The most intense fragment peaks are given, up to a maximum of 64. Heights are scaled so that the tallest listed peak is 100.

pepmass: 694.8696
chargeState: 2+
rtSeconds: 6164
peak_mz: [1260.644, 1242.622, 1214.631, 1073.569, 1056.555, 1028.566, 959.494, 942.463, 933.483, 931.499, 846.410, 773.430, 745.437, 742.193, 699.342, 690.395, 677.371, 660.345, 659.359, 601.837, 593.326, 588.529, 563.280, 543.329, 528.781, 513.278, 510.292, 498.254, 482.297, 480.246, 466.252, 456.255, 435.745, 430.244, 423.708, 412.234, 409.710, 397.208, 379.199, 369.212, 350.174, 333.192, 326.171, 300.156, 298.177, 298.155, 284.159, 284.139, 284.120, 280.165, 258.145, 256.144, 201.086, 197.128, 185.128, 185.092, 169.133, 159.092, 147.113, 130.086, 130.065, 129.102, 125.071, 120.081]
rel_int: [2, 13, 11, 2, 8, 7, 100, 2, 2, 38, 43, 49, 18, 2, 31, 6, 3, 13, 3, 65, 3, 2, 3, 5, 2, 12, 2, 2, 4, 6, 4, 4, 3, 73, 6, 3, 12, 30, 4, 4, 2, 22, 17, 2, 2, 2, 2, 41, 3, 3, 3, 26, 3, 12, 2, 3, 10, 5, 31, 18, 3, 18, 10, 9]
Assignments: 120.081 is imm. F, 129.102 is y1-H2O, 130.086 is y1-NH3, 147.113 is y1, 159.092 is imm. W, 256.144 is int(PW-CO), 284.139 is int(PW), 300.156 is b3, 333.192 is y2, 350.174 is b6^2, 412.234 is y3-H2O, 423.708 is b7^2, 430.244 is y3, 456.255 is b4, 480.246 is b8^2, 513.278 is int(DIRQ), 528.781 is b9^2, 543.329 is y4, 593.326 is y9-NH3^2, 601.837 is y9^2, 690.395 is y5, 699.342 is b6, 846.410 is b7, 931.499 is a8, 933.483 is y7, 942.463 is b8-NH3, 959.494 is b8, 1056.555 is b9, 1214.631 is a10, 1242.622 is b10
Sequence: ADIRQDFLPWK
ID confidence: 0.99
Could also be: none
Mods: none
Formula: C65H97N17O17
Share of listed intensity explained: 71%
Taxon: Trichoplusia ni
Precursor neutral mass: 1387.725 Da

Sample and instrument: The sample comes from Trichoplusia ni. Sample details: strain: High Five cells; material: purified recombinant human UBR4/KCMF1/CALM1 complex with copurified insect proteins; extract: HisTrap affinity and size-exclusion purification. The peptides result from digestion with trypsin. The fragmentation method was HCD, and the measurements were made on Orbitrap Exploris 480.